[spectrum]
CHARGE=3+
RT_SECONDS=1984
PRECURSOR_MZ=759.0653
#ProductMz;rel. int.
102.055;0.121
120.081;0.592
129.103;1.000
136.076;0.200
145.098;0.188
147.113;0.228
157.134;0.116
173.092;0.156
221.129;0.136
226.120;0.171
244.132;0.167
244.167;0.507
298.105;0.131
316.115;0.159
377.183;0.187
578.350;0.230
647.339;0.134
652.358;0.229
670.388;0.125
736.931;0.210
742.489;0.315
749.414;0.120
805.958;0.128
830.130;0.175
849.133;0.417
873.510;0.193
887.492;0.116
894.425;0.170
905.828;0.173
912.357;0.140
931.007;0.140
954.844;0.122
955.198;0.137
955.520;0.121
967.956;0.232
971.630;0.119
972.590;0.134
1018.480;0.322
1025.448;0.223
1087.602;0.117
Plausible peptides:
#1 EGEVSYLIDENGEKELLIPK (good)
Mods: none
Formula: C101H163N23O36
Theoretical neutral mass: 2274.1631 Da
Precursor error: +4.8 ppm
Backbone bonds with an ion: 7 of 19
Annotated peaks: 102.055 [a1] | 129.103 [y1-H2O] | 136.076 [Y immonium] | 147.113 [y1] | 244.167 [y2] | 298.105 [b3-H2O] | 316.115 [b3] | 749.414 [y13(2+)] | 805.958 [y14(2+)] | 887.492 [y15(2+)] | 894.425 [b16-H2O(2+)] | 931.007 [y16(2+)]

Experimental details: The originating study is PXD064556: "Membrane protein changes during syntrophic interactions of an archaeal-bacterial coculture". The study covers Nitratidesulfovibrio vulgaris str. Hildenborough and Methanococcus maripaludis S2. Recorded for this sample: treatment: monoculture; material: whole cells; medium: CCMA medium, anaerobic, 37 °C; time: stationary phase. The digestion used trypsin. Spectra were acquired by HCD fragmentation; the instrument was Orbitrap Exploris 480.